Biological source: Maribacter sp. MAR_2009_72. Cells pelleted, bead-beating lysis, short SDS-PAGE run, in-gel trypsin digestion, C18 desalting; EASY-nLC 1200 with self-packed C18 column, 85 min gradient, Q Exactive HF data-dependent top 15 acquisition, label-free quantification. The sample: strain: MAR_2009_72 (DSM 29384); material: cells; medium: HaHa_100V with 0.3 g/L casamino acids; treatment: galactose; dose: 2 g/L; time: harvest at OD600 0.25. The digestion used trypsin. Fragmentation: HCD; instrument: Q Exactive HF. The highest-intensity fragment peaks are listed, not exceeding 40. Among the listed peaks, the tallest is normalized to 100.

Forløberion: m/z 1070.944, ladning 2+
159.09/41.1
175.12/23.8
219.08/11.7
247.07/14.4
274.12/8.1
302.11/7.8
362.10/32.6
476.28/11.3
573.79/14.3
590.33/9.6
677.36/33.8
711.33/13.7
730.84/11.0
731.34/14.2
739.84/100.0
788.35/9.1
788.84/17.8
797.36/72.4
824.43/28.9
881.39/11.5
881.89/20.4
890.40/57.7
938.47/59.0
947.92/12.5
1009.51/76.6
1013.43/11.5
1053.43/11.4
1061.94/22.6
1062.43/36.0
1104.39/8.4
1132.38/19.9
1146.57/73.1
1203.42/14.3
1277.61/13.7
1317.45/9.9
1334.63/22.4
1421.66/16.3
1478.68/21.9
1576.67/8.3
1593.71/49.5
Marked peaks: W immonium = 159.09 | y1 = 175.12 | a2 = 219.08 | b2 = 247.07 | DW-CO internal = 274.12 | DW internal = 302.11 | b3 = 362.10 | y4 = 476.28 | y10++ = 573.79 | y5 = 590.33 | y6 = 677.36 | y13++ = 711.33 | y14-H2O++ = 730.84 | y14-H2O++ 13C = 731.34 | y14++ = 739.84 | y15-H2O++ = 788.35 | y15-NH3++ = 788.84 | y15++ = 797.36 | y7 = 824.43 | y16-H2O++ = 881.39 | y16-NH3++ = 881.89 | y16++ = 890.40 | y8 = 938.47 | y17++ = 947.92 | y9 = 1009.51 | y18++ = 1013.43 | precursor-H2O++ = 1061.94 | precursor-NH3++ = 1062.43 | a10 = 1104.39 | b10 = 1132.38 | y10 = 1146.57 | b11 = 1203.42 | y11 = 1277.61 | y12 = 1334.63 | y13 = 1421.66 | y14 = 1478.68 | y15 = 1593.71
Best candidate: DMDWN[Deamidated]GSGMHANFSNSTLR, confident
Modifications: deamidation on N5; Formula: C88H129N27O32S2; Theoretical neutral mass: 2139.8738 Da; Share of listed intensity explained: 97%; Backbone bonds with an ion: 16 of 18; Neutral mass: 2139.873 Da